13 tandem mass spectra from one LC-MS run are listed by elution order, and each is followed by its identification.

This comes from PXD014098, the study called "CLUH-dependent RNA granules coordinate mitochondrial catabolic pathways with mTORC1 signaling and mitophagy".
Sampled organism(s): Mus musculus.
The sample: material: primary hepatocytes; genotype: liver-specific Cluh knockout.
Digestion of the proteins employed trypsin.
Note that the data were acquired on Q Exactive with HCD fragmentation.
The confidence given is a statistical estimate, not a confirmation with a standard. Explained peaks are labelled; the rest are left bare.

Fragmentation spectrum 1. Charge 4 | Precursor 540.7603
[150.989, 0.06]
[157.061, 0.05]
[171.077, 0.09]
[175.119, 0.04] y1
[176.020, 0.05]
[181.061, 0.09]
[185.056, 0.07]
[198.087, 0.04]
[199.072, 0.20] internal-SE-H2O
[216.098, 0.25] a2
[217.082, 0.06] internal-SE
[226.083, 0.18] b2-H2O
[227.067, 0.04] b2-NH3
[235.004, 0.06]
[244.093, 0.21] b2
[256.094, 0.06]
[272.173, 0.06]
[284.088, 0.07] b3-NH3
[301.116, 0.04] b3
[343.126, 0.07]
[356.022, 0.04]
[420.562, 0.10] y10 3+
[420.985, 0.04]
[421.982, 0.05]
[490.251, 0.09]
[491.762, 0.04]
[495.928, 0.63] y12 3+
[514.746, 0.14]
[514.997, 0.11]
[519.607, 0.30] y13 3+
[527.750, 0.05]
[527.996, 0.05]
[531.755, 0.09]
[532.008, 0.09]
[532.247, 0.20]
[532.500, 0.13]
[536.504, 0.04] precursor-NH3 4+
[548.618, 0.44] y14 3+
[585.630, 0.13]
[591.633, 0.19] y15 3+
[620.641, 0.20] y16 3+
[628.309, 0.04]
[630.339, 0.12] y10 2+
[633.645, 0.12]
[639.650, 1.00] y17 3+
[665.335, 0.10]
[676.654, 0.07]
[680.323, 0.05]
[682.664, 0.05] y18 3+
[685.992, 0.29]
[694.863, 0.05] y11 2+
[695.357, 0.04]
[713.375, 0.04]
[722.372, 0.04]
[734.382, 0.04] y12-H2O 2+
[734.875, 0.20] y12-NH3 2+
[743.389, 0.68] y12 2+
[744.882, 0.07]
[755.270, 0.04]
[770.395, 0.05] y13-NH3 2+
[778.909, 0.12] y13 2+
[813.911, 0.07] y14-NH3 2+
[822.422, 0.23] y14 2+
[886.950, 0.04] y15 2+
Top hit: NEGSESAPEGQAQQRRPYR
Estimated probability: 99%
Other possibilities: none
Intensity explained: 66%; Measured neutral mass: 2159.012 Da; Order not fixed by the main ion series: G10-Y18

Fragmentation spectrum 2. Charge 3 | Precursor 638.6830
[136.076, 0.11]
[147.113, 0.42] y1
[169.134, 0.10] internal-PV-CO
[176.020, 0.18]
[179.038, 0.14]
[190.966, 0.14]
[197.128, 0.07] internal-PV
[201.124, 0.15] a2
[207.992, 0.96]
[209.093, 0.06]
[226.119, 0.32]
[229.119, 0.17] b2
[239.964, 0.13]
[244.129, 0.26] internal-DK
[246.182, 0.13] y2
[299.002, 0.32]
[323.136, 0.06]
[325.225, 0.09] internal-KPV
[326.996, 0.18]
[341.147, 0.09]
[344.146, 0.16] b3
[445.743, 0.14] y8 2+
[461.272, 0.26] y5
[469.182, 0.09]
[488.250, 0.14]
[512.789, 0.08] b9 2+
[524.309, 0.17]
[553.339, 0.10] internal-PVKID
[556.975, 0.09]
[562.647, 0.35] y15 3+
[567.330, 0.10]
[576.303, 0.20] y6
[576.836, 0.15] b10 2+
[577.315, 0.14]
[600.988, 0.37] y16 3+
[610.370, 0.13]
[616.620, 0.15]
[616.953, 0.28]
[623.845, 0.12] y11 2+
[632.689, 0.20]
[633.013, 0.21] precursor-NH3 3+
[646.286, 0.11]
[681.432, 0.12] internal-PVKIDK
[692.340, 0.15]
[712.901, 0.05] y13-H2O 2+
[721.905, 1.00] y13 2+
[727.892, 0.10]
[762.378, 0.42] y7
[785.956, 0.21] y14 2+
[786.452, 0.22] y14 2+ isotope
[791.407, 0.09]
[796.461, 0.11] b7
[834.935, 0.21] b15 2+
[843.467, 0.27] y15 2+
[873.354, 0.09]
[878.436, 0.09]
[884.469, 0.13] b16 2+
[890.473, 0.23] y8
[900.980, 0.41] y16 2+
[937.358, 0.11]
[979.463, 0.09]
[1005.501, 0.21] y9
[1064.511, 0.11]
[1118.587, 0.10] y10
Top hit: IDDKPVKIDKWDGSAVK
Estimated probability: 99%
Other possibilities: none
Intensity explained: 59%; Measured neutral mass: 1913.027 Da; Order not fixed by the main ion series: P5-V6, G13-A15

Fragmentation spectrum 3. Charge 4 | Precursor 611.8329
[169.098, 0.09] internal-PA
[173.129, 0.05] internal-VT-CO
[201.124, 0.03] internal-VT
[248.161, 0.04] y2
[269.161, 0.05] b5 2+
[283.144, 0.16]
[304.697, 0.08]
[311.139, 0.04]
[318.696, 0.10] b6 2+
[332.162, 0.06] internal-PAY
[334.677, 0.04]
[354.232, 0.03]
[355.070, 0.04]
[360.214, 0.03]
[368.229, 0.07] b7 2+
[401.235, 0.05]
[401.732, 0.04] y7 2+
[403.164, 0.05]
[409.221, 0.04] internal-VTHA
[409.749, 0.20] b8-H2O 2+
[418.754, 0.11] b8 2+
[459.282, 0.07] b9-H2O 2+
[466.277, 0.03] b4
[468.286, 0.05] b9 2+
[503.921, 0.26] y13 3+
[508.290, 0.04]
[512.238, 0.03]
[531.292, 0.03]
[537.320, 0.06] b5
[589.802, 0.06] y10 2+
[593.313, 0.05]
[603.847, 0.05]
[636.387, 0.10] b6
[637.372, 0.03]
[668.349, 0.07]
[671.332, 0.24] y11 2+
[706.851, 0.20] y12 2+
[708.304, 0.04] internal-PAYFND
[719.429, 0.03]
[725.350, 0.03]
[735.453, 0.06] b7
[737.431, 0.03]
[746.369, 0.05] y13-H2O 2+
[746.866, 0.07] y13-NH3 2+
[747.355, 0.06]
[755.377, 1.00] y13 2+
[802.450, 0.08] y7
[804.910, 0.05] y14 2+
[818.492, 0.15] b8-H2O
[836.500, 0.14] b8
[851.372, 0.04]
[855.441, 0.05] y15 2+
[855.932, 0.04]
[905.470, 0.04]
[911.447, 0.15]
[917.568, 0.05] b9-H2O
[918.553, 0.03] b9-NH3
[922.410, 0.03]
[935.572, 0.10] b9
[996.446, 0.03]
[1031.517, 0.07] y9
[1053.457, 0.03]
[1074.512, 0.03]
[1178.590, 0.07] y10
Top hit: KVTHAVVTVPAYFNDAQRQATK
Estimated probability: 99%
Other possibilities: none
Intensity explained: 74%; Measured neutral mass: 2443.302 Da; Order not fixed by the main ion series: K1-H4, N14-D15, A16-A20, T21-K22
Likely also present: FYSVNVDYSK, charge 2, m/z 611.29; its peaks: b2 311.139, y4 512.238, y6 725.350, y8 911.447, y9 1074.512

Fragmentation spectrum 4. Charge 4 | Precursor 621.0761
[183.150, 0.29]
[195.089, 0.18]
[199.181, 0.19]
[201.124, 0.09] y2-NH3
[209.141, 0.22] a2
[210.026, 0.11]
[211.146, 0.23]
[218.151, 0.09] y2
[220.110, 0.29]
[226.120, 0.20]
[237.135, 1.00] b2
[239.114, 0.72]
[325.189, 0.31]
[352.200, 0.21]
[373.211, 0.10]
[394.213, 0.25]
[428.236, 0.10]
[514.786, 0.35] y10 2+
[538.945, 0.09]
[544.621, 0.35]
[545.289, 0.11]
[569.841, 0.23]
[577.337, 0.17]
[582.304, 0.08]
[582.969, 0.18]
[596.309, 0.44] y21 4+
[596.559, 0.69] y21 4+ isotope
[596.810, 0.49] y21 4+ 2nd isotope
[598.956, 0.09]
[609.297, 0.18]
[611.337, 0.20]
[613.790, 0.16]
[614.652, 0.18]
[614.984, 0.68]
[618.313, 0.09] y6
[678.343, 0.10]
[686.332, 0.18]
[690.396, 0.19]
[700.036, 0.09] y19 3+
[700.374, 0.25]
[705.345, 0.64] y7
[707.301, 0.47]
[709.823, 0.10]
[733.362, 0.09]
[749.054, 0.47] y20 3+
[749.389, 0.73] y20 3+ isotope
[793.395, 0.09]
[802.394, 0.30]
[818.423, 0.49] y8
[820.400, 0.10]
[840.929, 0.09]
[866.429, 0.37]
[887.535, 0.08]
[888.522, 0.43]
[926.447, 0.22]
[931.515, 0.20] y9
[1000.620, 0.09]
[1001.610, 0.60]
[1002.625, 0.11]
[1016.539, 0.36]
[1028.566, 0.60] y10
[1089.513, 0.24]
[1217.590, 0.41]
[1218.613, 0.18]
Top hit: VHFTAERSAYYKPLLSAEEAAK
Estimated probability: 90%
Other possibilities: none
Intensity explained: 38%; Measured neutral mass: 2480.275 Da; Order not fixed by the main ion series: T4-K12, A17-A20, A21-K22

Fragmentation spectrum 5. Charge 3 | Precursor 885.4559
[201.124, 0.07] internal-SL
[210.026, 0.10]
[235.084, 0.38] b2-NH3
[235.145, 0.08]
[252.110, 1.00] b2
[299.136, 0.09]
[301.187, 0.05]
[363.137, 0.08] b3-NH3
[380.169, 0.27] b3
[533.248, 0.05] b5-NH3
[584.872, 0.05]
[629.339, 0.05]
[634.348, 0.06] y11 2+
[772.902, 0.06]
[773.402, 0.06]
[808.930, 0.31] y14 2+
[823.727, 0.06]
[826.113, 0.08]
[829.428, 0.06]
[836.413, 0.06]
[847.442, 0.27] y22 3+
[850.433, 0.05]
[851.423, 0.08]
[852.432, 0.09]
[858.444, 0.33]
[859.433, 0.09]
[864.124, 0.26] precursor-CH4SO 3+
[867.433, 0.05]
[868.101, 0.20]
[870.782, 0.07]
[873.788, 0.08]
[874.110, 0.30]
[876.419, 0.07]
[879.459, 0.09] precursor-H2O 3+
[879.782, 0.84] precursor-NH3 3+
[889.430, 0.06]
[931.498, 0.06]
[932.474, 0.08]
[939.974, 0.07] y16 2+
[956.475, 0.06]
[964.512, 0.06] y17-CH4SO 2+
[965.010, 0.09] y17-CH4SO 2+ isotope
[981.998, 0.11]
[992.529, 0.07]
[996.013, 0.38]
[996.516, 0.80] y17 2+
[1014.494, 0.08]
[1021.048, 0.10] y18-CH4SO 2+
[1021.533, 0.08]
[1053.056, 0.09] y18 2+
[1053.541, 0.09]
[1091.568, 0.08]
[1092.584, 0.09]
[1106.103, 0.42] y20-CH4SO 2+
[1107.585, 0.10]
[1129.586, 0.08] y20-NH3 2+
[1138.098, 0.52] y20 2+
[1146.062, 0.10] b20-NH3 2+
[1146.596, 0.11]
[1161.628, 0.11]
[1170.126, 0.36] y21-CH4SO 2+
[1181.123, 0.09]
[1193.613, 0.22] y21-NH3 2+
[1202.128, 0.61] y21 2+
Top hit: NHQGLLLM[Oxidation]DTTFRDAHQSLLATR
Estimated probability: 90%
Other possibilities: none
Intensity explained: 65%; Measured neutral mass: 2653.346 Da; Order not fixed by the main ion series: G4-L5, M8-D9, T10-F12, R13-R23

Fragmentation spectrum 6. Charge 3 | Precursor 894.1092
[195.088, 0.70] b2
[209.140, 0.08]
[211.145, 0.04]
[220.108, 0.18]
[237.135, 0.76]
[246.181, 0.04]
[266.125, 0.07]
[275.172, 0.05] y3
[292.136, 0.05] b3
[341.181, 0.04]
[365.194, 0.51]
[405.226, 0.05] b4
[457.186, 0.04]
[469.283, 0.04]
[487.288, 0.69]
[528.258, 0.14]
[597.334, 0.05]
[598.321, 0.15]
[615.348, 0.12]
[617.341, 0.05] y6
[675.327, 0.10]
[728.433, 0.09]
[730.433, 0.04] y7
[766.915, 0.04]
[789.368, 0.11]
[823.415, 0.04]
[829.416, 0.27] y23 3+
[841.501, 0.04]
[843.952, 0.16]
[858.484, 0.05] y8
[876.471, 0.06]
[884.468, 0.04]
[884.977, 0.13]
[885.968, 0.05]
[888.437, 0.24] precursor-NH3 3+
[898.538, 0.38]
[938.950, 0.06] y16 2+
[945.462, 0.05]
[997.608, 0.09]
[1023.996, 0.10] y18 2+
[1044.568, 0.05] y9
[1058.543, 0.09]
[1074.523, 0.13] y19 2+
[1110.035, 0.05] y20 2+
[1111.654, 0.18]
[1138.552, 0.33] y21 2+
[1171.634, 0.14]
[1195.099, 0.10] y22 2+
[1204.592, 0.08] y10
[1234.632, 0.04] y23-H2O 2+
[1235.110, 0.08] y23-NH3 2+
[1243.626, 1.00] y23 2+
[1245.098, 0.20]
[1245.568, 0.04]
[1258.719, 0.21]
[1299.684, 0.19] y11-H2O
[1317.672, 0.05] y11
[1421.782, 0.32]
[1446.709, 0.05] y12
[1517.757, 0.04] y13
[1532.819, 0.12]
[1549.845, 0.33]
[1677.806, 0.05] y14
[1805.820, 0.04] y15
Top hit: GHPLGATGLAQC[Carbamidomethyl]AELC[Carbamidomethyl]WQLRGEAGK
Estimated probability: 99%
Other possibilities: none
Intensity explained: 40%; Measured neutral mass: 2679.306 Da; Order not fixed by the main ion series: G1-H2, G8-L9, R20-E22, A23-K25

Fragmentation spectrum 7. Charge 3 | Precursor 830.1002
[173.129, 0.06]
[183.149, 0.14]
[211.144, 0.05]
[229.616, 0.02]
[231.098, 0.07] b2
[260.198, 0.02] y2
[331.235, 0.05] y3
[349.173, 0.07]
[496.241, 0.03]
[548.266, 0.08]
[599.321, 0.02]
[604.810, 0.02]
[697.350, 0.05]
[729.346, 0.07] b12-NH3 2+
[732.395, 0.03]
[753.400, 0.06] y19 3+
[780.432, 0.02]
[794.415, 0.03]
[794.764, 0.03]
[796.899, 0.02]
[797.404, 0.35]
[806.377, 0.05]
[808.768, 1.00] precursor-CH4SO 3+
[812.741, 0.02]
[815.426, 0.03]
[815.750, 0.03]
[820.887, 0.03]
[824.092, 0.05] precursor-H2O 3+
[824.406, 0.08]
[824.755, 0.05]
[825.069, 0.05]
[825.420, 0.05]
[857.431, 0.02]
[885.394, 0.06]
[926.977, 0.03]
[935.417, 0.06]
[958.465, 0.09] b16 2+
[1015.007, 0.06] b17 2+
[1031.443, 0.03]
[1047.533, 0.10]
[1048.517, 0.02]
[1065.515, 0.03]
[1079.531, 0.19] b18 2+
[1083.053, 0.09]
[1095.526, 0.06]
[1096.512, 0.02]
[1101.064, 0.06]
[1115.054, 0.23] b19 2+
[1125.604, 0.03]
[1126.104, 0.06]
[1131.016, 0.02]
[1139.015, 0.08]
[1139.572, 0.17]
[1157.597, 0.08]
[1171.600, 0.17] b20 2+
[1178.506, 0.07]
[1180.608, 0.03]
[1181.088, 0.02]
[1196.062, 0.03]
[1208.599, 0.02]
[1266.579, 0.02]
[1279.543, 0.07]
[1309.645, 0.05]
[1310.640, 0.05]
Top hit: TEISEM[Oxidation]NRNINRLQAEIEALK
Estimated probability: 90%
Other possibilities: none
Intensity explained: 43%; Measured neutral mass: 2487.279 Da; Order not fixed by the main ion series: T1-E2, I3-E16

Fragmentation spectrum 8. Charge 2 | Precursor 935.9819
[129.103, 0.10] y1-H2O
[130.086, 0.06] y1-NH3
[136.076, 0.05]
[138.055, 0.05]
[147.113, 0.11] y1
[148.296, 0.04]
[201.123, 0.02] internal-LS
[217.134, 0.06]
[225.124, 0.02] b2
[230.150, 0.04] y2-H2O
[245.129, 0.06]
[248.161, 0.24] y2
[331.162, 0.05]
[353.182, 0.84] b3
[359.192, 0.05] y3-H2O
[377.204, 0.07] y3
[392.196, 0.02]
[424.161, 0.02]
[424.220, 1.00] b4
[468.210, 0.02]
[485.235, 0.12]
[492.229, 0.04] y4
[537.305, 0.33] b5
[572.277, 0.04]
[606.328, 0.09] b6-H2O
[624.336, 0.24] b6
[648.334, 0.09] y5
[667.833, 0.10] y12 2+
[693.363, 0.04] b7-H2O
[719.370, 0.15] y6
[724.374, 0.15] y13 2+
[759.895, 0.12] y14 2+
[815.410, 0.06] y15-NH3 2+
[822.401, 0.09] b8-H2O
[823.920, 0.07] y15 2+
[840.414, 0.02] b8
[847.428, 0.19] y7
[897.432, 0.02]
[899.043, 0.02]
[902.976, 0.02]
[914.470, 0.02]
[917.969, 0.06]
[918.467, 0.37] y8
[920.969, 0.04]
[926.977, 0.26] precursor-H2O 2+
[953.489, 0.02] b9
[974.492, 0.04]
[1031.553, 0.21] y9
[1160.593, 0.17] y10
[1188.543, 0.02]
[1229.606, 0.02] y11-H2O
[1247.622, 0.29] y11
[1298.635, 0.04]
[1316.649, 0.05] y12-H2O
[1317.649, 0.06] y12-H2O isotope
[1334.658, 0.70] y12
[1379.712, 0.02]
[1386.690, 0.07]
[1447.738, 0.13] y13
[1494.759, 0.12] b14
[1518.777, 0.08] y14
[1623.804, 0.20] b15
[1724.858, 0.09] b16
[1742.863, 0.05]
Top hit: [Gln->pyro-Glu]-QLQALSSELAQARDETK
Estimated probability: 99%
Other possibilities: none
Intensity explained: 88%; Measured neutral mass: 1869.949 Da; Order not fixed by the main ion series: Q1-L2

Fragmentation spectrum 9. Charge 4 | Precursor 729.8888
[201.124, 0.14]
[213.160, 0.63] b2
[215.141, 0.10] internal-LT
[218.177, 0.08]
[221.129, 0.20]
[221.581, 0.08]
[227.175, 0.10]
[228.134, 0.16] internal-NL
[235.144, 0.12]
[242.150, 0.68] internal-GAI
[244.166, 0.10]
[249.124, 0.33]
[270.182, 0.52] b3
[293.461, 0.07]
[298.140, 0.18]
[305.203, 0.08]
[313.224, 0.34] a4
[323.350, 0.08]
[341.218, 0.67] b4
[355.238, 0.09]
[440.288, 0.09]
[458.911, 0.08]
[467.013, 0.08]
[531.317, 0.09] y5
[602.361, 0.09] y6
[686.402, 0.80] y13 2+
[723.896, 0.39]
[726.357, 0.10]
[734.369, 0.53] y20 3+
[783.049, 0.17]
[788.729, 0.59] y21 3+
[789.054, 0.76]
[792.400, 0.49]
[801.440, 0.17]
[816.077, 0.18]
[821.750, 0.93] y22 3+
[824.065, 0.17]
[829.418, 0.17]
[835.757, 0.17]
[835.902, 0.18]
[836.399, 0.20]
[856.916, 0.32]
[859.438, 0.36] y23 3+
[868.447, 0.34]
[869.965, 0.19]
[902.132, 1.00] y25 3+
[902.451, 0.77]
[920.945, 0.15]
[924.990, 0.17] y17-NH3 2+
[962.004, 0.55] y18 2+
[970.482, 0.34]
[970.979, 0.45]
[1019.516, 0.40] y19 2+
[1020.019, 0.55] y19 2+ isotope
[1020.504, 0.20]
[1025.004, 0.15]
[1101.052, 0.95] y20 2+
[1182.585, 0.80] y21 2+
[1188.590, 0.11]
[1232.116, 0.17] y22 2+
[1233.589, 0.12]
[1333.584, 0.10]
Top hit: LVGAIVYYDGQHNDARMNLAIALTAAR
Estimated probability: 90%
Other possibilities: none
Intensity explained: 57%; Measured neutral mass: 2915.526 Da; Order not fixed by the main ion series: L1-V2, G10-D14, A15-I21, L23-R27

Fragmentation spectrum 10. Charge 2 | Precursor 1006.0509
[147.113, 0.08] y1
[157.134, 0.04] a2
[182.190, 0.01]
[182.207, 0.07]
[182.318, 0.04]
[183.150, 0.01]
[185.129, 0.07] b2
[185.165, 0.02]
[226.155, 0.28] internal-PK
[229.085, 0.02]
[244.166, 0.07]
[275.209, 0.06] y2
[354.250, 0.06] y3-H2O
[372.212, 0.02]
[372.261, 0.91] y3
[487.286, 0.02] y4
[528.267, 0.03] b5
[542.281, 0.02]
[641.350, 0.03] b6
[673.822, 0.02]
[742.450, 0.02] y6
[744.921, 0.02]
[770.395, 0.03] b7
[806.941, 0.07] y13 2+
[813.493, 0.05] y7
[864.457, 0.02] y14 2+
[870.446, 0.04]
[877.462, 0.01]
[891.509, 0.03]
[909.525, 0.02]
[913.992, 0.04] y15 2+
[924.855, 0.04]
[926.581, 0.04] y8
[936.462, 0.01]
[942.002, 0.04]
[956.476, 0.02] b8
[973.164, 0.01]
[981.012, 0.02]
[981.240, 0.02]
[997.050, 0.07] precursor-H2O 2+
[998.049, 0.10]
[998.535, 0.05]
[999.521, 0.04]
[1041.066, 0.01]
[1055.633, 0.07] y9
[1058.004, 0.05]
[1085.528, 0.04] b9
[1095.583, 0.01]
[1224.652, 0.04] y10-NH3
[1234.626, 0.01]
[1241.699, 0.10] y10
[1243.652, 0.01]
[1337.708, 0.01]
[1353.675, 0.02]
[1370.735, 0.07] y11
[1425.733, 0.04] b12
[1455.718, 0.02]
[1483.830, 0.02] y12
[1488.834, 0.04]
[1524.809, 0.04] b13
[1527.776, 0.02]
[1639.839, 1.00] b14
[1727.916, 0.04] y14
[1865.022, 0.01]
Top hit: ALVDELEWEIARVDPKK
Estimated probability: 99%
Other possibilities: none
Intensity explained: 78%; Measured neutral mass: 2010.087 Da; Order not fixed by the main ion series: A1-L2

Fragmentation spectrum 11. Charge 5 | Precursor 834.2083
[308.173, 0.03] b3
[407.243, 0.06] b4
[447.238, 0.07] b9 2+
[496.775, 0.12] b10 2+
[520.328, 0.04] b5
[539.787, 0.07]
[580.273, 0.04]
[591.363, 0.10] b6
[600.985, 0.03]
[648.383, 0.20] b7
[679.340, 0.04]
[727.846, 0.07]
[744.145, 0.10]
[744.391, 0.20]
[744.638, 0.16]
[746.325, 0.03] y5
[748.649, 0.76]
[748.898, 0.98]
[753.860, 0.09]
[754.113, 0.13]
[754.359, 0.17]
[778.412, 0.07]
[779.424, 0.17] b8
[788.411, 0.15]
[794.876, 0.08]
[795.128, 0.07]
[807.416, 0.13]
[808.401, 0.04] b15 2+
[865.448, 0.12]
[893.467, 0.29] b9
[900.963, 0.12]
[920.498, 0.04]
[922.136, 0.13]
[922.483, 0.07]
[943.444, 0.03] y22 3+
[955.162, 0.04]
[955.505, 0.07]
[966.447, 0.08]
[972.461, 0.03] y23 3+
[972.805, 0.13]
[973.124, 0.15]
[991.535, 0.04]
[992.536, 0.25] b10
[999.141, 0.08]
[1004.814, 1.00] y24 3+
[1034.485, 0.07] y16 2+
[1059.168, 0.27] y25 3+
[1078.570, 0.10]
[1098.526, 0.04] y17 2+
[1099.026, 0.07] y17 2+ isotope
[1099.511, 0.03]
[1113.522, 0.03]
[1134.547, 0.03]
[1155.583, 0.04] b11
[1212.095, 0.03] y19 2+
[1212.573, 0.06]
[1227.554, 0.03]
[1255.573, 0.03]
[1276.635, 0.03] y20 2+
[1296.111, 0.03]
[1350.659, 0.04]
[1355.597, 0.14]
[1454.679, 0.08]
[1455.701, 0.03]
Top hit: GHIVLAGMNVYPSEFENIKEEYNVRGYPTIC[Carbamidomethyl]YFEK
Estimated probability: 90%
Other possibilities: none
Intensity explained: 38%; Measured neutral mass: 4166.005 Da; Order not fixed by the main ion series: G1-I3, E14-F15, N17-I18, E20-I30, C31-K35

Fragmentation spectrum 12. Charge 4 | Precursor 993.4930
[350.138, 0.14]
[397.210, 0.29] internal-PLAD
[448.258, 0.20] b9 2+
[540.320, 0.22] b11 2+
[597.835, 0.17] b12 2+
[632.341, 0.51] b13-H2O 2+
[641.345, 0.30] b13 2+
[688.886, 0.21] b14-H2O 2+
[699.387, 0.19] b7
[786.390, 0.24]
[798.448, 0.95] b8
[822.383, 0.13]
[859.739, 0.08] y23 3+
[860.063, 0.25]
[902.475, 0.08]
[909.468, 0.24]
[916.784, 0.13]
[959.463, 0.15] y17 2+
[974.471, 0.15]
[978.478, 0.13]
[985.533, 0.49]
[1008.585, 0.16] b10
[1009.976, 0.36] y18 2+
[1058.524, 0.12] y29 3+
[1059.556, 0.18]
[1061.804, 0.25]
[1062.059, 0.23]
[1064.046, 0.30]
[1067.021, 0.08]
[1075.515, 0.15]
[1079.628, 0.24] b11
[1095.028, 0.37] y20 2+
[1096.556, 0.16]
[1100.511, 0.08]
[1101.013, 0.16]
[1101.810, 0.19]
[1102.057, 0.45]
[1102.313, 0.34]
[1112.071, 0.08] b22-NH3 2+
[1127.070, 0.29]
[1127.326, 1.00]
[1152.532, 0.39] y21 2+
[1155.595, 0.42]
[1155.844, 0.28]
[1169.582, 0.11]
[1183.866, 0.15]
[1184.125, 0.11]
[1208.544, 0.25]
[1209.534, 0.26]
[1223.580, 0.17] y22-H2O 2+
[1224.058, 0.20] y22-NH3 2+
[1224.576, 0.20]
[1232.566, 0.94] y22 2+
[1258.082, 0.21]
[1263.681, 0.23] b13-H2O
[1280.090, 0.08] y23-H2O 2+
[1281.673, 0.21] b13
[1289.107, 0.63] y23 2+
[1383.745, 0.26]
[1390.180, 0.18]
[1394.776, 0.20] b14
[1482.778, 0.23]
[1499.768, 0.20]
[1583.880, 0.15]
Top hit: TGVRVGEVPLADSILC[Carbamidomethyl]DGLTDAFHNYHMGITAENVAK
Estimated probability: 90%
Other possibilities: none
Intensity explained: 46%; Measured neutral mass: 3969.943 Da; Order not fixed by the main ion series: T1-E7, G18-L19, D21-K37

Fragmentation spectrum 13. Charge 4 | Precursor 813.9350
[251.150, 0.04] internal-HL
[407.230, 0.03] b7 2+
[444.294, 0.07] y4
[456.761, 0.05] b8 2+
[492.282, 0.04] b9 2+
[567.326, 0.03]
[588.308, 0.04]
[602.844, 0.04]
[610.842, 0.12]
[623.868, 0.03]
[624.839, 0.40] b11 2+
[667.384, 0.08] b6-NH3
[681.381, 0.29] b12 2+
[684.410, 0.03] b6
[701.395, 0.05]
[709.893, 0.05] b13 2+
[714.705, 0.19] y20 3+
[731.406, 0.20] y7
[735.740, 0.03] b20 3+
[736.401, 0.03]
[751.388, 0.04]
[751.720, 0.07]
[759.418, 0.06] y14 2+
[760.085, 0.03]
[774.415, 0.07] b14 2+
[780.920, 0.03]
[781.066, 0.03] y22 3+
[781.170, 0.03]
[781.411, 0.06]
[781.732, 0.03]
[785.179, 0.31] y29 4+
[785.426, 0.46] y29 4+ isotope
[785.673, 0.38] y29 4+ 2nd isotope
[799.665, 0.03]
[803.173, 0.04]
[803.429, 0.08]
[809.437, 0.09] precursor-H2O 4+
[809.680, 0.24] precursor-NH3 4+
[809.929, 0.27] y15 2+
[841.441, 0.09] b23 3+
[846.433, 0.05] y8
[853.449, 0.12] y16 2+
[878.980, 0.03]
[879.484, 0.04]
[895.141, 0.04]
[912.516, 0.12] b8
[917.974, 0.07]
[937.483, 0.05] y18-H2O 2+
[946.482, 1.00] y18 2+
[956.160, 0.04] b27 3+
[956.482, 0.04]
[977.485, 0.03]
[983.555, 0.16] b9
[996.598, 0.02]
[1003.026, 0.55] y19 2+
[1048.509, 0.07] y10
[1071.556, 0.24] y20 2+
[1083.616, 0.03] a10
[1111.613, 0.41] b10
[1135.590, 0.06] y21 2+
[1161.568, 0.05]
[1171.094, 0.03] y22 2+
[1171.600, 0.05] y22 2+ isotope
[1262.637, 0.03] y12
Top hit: DSRLVLEVAQHLGESTVRTIAMDGTEGLVR
Estimated probability: 99%
Other possibilities: none
Intensity explained: 85%; Measured neutral mass: 3251.711 Da; Order not fixed by the main ion series: S2-L6, V17-R18, T19-I20, A21-M22, G24-E26, L28-R30